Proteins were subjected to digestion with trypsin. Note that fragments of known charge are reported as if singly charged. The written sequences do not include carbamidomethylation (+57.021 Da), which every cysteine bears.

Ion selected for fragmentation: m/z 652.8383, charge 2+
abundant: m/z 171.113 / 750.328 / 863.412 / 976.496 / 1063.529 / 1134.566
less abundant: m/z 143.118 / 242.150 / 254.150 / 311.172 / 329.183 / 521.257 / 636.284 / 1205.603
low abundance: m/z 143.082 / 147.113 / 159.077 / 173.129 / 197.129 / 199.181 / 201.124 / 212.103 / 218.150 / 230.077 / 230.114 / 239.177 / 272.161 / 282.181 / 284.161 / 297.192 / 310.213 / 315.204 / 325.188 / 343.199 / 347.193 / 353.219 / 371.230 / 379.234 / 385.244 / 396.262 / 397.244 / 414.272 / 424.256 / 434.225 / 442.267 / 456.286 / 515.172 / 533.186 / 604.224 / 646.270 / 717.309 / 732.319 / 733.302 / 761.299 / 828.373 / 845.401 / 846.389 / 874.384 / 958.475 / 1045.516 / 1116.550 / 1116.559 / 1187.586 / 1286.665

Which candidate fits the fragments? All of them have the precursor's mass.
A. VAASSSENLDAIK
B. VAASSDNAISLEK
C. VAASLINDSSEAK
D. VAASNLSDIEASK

Answer: C
Compare the matched b and y ions: 8 for A, 8 for B, 16 for C and 9 for D.

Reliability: secure, 99%
Fragment annotation: 143.082 internal-AA; 143.118 a2; 147.113 y1; 159.077 internal-AS; 171.113 b2; 201.124 y2-17; 212.103 internal-AAS-18; 218.150 y2; 230.077 internal-ND; 230.114 internal-AAS; 242.150 b3; 254.150 internal-ASL-18; 272.161 internal-ASL; 311.172 b4-18; 329.183 b4; 343.199 internal-AASL; 347.193 y3; 385.244 internal-ASLI; 414.272 a5; 424.256 b5-18; 434.225 y4; 442.267 b5; 521.257 y5; 636.284 y6; 732.319 y7-18; 733.302 y7-17; 750.328 y7; 845.401 y8-18; 846.389 y8-17; 863.412 y8; 976.496 y9; 1045.516 y10-18; 1063.529 y10; 1116.550 y11-18; 1134.566 y11; 1187.586 y12-18; 1205.603 y12